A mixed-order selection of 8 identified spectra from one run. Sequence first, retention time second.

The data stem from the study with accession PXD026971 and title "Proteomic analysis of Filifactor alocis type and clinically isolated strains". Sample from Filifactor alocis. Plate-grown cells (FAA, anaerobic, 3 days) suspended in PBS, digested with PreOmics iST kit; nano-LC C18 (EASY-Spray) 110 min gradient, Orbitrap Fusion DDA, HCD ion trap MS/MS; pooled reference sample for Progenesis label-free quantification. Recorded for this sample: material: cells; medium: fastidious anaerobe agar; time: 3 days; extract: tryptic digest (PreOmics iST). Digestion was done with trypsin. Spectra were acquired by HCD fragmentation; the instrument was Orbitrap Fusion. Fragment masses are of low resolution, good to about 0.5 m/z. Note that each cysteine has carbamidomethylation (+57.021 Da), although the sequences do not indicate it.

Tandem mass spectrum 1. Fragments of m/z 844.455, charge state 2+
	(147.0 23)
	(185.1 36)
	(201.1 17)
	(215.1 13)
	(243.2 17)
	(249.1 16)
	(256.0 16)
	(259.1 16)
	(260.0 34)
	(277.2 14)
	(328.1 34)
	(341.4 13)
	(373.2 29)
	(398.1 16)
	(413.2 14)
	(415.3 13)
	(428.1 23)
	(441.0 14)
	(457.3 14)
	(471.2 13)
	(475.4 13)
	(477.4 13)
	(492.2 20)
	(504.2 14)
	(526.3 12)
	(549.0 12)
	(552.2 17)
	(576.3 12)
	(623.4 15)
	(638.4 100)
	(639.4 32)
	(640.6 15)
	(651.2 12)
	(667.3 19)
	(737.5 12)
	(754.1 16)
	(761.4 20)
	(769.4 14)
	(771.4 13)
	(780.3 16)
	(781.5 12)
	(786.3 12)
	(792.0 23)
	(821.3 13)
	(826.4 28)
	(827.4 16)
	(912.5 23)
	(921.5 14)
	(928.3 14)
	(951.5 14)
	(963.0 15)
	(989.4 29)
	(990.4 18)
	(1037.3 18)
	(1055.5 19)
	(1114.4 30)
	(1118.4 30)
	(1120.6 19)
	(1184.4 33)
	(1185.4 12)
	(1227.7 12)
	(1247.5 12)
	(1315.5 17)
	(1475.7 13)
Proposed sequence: IVDLEEYGMPPALIK
Reliability: near certain, 99%
Ion assignments: 147.0 = y1; 185.1 = a2; 243.2 = y2-NH3; 260.0 = y2; 328.1 = b3; 373.2 = y3; 413.2 = a4; 552.2 = b5-H2O; 638.4 = y6; 639.4 = y6 M+1; 769.4 = y7; 826.4 = y8; 827.4 = y8 M+1; 989.4 = y9; 990.4 = y9 M+1; 1118.4 = y10; 1247.5 = y11; 1315.5 = b12; 1475.7 = y13
RT (min): 91.0

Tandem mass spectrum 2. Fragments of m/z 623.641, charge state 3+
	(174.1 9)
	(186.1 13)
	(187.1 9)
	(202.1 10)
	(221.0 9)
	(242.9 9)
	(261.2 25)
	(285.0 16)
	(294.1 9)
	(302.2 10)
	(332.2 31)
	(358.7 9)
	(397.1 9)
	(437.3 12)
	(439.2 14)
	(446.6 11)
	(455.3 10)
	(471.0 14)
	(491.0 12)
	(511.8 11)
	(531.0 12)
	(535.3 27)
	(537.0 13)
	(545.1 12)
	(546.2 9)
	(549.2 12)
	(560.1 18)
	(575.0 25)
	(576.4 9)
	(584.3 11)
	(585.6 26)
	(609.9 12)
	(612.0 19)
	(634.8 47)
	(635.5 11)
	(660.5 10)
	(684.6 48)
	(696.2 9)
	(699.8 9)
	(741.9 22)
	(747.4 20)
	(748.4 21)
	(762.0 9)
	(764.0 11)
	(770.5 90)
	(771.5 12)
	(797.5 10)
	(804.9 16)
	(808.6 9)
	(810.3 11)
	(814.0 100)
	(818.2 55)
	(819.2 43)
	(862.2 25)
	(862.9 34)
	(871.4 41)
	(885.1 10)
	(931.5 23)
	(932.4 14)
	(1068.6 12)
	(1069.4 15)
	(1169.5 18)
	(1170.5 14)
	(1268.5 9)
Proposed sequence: GANSGDVVTHIASDNVAGGK
Reliability: near certain, 99%
Ion assignments: 261.2 = y3; 302.2 = a4; 332.2 = y4; 576.4 = y12-H2O++; 585.6 = y12++; 634.8 = y13++; 684.6 = y14++; 741.9 = y15++; 747.4 = y8; 770.5 = y16++; 804.9 = b17++ or y17-H2O++; 814.0 = y17++; 818.2 = y9; 862.2 = b19++ or y18-H2O++; 871.4 = y18++; 931.5 = y10; 932.4 = y10 M+1; 1068.6 = y11; 1169.5 = y12; 1170.5 = y12 M+1
RT (min): 49.8

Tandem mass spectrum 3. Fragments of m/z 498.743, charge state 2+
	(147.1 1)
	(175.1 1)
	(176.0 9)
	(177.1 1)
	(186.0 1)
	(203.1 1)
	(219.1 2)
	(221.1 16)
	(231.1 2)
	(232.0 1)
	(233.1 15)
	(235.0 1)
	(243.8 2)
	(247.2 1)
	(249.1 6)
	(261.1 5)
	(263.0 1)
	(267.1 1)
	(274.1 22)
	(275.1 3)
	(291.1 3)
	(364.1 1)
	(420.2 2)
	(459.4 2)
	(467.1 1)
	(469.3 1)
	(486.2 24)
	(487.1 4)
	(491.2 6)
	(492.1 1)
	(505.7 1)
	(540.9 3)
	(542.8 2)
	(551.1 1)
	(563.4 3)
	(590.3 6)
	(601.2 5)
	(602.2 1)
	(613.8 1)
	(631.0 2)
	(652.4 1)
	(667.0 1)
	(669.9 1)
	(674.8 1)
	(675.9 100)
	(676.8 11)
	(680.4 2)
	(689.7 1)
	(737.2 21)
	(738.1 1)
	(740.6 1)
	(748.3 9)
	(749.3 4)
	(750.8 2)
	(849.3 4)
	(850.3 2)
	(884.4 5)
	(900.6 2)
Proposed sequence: FTFDPDVR
Reliability: near certain, 99%
Ion assignments: 221.1 = a2; 231.1 = b2-H2O; 249.1 = b2; 274.1 = y2; 486.2 = y4; 487.1 = y4 M+1; 590.3 = b5-H2O; 601.2 = y5; 602.2 = y5 M+1; 748.3 = y6; 749.3 = y6 M+1; 849.3 = y7; 850.3 = y7 M+1
RT (min): 62.9

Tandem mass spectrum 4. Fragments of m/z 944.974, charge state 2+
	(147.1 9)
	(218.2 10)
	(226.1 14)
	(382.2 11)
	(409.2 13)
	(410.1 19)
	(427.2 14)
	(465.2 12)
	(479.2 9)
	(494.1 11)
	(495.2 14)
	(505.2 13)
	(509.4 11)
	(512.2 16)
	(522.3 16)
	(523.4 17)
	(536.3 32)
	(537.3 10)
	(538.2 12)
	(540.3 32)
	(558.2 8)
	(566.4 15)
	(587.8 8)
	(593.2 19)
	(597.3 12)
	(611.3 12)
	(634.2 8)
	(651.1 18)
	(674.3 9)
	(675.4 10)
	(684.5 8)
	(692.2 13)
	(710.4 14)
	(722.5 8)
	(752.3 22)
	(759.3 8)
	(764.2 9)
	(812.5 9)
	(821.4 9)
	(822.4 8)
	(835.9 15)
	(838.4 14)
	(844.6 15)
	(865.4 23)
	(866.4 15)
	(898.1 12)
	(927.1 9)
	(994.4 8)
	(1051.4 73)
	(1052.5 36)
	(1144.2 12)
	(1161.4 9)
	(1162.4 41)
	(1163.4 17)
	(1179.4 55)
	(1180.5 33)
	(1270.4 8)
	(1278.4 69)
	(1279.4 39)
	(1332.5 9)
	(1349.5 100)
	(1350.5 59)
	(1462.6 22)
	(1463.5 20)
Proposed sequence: GSGPQIAVQGEITDGNFAK
Reliability: near certain, 99%
Ion assignments: 147.1 = y1; 218.2 = y2; 409.2 = b5-H2O; 410.1 = b5-NH3; 427.2 = b5; 479.2 = y4; 512.2 = a6; 522.3 = b6-H2O; 536.3 = y5; 537.3 = y5 M+1; 540.3 = b6; 593.2 = b7-H2O; 611.3 = b7; 634.2 = y6-NH3; 651.1 = y6; 675.4 = y13++; 692.2 = b8-H2O; 710.4 = b8; 752.3 = y7; 821.4 = b9-NH3; 838.4 = b9; 844.6 = y16++; 865.4 = y8; 866.4 = y8 M+1; 994.4 = y9; 1051.4 = y10; 1052.5 = y10 M+1; 1161.4 = y11-H2O; 1162.4 = y11-NH3; 1163.4 = y11-NH3 M+1; 1179.4 = y11; 1180.5 = y11 M+1; 1278.4 = y12; 1279.4 = y12 M+1; 1332.5 = y13-NH3; 1349.5 = y13; 1350.5 = y13 M+1; 1462.6 = y14; 1463.5 = y14 M+1
RT (min): 66.4

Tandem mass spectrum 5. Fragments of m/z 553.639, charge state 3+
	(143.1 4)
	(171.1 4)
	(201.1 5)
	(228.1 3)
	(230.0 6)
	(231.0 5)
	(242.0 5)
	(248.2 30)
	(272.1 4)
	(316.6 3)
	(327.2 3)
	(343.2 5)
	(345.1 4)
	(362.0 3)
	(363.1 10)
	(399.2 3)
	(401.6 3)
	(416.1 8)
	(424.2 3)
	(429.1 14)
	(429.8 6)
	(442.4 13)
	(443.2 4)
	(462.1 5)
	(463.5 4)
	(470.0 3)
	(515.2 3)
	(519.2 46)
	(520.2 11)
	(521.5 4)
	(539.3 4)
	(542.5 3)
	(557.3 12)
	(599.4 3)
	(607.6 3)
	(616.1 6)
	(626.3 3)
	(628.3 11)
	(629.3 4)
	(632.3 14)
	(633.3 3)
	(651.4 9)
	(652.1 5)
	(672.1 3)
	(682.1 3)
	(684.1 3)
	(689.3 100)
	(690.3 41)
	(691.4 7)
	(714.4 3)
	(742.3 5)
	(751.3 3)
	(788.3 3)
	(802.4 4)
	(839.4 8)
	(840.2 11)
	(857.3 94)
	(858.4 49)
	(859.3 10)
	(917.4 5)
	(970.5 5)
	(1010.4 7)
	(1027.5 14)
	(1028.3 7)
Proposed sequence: KLTVDANDIGLGVDTK
Reliability: near certain, 99%
Ion assignments: 248.2 = y2; 343.2 = b3; 363.1 = y3; 401.6 = y8++; 424.2 = b4-H2O; 429.1 = b8++; 442.4 = b4; 443.2 = b4 M+1; 462.1 = y4; 519.2 = y5; 520.2 = y5 M+1; 539.3 = b5-H2O; 557.3 = b5; 599.4 = b12++; 628.3 = b6; 629.3 = b6 M+1; 632.3 = y6; 633.3 = y6 M+1; 689.3 = y7; 690.3 = y7 M+1; 714.4 = a7; 742.3 = b7; 802.4 = y8; 839.4 = b8-H2O; 857.3 = b8; 858.4 = b8 M+1; 917.4 = y9; 970.5 = b9; 1027.5 = b10; 1028.3 = b10 M+1
RT (min): 61.6

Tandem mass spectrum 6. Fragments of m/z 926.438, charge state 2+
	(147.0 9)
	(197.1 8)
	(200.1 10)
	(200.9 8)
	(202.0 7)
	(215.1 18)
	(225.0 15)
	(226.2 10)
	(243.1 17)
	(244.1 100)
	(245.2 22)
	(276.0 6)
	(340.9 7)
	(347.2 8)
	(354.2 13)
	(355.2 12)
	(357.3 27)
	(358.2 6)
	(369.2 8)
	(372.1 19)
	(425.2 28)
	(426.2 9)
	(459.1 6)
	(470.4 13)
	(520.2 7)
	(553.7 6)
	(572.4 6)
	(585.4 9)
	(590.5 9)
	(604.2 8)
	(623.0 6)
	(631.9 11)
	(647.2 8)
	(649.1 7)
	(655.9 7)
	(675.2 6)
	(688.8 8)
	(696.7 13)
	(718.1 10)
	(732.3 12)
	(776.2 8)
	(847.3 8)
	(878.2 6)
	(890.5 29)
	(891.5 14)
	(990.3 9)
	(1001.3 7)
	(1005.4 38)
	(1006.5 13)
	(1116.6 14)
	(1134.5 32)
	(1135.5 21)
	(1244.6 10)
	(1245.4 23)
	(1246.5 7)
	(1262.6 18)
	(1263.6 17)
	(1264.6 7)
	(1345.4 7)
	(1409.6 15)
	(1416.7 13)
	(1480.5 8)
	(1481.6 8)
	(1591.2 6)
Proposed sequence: ELEAM[Oxidation]QEDGTFDLLPK
Reliability: near certain, 99%
Ion assignments: 147.0 = y1; 215.1 = a2; 225.0 = b2-H2O; 243.1 = b2; 244.1 = y2; 354.2 = b3-H2O; 357.3 = y3; 358.2 = y3 M+1; 372.1 = b3; 425.2 = b4-H2O; 426.2 = b4-H2O M+1; 470.4 = y4; 585.4 = y5; 623.0 = y11-H2O++; 631.9 = y11++; 847.3 = b7; 890.5 = y8; 891.5 = y8 M+1; 1001.3 = b9-H2O; 1005.4 = y9; 1006.5 = y9 M+1; 1116.6 = y10-H2O; 1134.5 = y10; 1135.5 = y10 M+1; 1244.6 = y11-H2O; 1262.6 = y11; 1263.6 = y11 M+1; 1409.6 = y12; 1480.5 = y13; 1481.6 = y13 M+1
RT (min): 81.0

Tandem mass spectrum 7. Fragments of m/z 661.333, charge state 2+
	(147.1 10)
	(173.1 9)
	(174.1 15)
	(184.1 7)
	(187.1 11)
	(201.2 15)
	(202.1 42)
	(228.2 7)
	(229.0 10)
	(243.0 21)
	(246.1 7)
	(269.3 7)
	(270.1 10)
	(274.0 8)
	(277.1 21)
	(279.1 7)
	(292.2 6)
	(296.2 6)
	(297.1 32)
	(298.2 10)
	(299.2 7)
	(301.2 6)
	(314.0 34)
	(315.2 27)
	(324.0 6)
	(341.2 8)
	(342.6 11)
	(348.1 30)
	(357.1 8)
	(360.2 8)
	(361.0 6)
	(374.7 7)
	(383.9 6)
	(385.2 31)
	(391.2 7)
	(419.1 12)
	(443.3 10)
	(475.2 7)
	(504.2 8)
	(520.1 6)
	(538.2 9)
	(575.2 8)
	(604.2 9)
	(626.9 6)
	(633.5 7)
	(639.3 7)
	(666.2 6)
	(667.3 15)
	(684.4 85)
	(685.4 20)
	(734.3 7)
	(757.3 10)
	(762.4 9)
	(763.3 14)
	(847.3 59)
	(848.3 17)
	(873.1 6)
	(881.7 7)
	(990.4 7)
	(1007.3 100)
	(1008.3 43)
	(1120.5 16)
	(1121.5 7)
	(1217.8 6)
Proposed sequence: NSICYPNLNVK
Reliability: near certain, 99%
Ion assignments: 147.1 = y1; 174.1 = a2; 184.1 = b2-H2O; 202.1 = b2; 228.2 = y2-H2O; 246.1 = y2; 297.1 = b3-H2O; 342.6 = y6++; 360.2 = y3; 475.2 = b4; 504.2 = y8++; 604.2 = y10++; 667.3 = y6-NH3; 684.4 = y6; 685.4 = y6 M+1; 847.3 = y7; 848.3 = y7 M+1; 990.4 = y8-NH3; 1007.3 = y8; 1008.3 = y8 M+1; 1120.5 = y9; 1121.5 = y9 M+1
RT (min): 57.2

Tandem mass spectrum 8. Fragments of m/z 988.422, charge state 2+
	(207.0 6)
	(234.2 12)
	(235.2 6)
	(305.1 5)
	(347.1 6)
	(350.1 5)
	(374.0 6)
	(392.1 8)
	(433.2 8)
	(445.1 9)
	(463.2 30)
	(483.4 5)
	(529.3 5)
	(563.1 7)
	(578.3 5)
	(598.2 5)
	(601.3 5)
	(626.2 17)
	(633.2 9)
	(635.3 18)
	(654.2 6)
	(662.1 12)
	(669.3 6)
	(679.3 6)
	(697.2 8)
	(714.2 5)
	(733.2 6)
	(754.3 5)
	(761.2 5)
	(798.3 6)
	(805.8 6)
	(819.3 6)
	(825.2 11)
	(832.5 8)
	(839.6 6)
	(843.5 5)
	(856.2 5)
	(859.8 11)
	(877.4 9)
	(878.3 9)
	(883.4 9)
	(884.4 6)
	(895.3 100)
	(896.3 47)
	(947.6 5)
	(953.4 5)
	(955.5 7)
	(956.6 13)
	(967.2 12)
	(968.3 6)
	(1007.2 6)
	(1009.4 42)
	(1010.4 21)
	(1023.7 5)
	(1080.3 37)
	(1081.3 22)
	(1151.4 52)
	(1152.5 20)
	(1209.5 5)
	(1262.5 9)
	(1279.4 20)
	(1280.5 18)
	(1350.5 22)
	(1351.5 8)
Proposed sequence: AYDEM[Oxidation]AQAANPYGDGTASK
Reliability: near certain, 99%
Ion assignments: 207.0 = a2; 234.2 = y2; 305.1 = y3; 350.1 = b3; 445.1 = y5-H2O; 463.2 = y5; 578.3 = y6; 598.2 = a5; 626.2 = b5; 635.3 = y7; 669.3 = a6; 679.3 = b6-H2O; 697.2 = b6; 798.3 = y8; 825.2 = b7; 877.4 = y9-H2O; 878.3 = b8-H2O or y9-NH3; 895.3 = y9; 967.2 = b9; 968.3 = b9 M+1; 1009.4 = y10; 1010.4 = y10 M+1; 1080.3 = y11; 1151.4 = y12; 1152.5 = y12 M+1; 1262.5 = y13-NH3; 1279.4 = y13; 1280.5 = y13 M+1; 1350.5 = y14; 1351.5 = y14 M+1
RT (min): 43.7